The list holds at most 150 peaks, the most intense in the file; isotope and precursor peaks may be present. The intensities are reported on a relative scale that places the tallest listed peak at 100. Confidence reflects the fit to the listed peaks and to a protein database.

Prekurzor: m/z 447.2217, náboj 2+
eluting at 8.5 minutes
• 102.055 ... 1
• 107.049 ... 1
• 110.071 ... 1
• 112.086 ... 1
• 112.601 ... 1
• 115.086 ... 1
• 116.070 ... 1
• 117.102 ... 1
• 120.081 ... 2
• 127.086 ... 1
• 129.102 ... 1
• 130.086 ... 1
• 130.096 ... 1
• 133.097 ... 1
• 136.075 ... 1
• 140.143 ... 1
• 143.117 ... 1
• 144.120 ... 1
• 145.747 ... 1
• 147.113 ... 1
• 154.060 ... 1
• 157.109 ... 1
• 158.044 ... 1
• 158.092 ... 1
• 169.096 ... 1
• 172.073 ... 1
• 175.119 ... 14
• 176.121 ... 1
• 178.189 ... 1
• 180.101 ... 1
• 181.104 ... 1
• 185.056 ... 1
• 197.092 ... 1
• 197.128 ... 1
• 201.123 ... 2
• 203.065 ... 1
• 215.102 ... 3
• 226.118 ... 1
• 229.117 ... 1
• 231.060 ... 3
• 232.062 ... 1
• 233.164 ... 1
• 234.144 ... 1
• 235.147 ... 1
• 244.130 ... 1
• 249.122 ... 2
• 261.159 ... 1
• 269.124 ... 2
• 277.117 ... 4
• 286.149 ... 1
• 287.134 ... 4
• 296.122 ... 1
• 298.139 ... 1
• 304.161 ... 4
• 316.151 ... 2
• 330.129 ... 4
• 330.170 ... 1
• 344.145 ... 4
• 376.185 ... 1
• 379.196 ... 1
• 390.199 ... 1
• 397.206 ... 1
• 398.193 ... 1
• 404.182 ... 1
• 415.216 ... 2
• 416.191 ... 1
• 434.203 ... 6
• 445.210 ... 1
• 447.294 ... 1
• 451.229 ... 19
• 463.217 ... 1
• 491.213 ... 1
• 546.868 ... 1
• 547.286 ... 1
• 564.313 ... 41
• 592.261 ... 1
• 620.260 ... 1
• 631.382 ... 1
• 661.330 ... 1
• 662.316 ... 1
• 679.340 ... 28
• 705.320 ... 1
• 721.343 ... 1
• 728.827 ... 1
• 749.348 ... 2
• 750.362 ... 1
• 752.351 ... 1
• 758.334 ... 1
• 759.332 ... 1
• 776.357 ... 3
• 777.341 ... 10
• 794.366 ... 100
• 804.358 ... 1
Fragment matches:
m/z 175.119: y1
m/z 304.161: y2
m/z 451.229: y3
m/z 564.313: y4
m/z 679.340: y5
m/z 215.102: b2
m/z 330.129: b3
m/z 157.109: y1-H2O
m/z 158.092: y1-NH3
m/z 286.149: y2-H2O
m/z 287.134: y2-NH3
m/z 434.203: y3-NH3
m/z 547.286: y4-NH3
m/z 661.330: y5-H2O
m/z 662.316: y5-NH3
m/z 197.092: b2-H2O
m/z 201.123: int(DL-CO)
m/z 229.117: int(DL)
m/z 233.164: int(LF-CO)
m/z 249.122: int(FE-CO)
m/z 261.159: int(LF)
m/z 277.117: int(FE)
m/z 376.185: int(DLF)
m/z 390.199: int(LFE)
m/z 102.055: imm E
m/z 112.086: imm R-NH3
m/z 120.081: imm F
m/z 176.121: y1 iso1
Ranking:
  DVDLFER (confidence 65%)
  VDDLFER (confidence 35%)
Observed mass: 892.429 Da

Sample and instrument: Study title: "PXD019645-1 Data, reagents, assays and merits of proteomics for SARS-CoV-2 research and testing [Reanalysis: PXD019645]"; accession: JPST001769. The peptides come from proteins digested with trypsin. Measured on Orbitrap Fusion Lumos.